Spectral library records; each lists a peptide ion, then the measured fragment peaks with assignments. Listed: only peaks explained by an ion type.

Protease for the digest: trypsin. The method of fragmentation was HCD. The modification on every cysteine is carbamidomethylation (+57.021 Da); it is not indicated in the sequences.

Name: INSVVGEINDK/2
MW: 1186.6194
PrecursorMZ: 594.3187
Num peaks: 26
129.10 24 y1-18
130.09 12 y1-17
147.11 20 y1
159.11 11 internal SV-28
187.11 8 internal SV
200.14 47 a2
202.08 12 internal NS
211.11 22 b2-17
228.13 64 b2
262.14 7 y2
283.14 9 internal NSV-18
297.16 39 b3-18
301.15 16 internal NSV
315.17 28 b3
359.16 14 y3-17
376.18 34 y3
396.23 14 b4-18
414.24 7 b4
472.25 8 y4-17
489.27 24 y4
675.33 87 y6
774.40 100 y7
873.47 22 y8
960.50 65 y9
1057.52 9 y10-17
1074.54 32 y10
Reliability: 0.99

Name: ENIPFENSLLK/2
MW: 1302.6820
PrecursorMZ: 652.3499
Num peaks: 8
147.11 17 y1
226.08 47 b2-18
244.09 90 b2
474.27 28 y8(2+)
703.40 13 y6
833.43 13 y7-17
850.47 19 y7
947.52 100 y8
Reliability: 0.99

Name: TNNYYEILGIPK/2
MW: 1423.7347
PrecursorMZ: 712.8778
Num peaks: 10
199.07 9 b2-17
216.10 66 b2
226.15 18 y2-18
244.17 100 y2
330.14 19 b3
414.27 21 y4
527.36 11 y5
769.49 22 y7
932.55 34 y8
1095.61 14 y9
Reliability: 0.99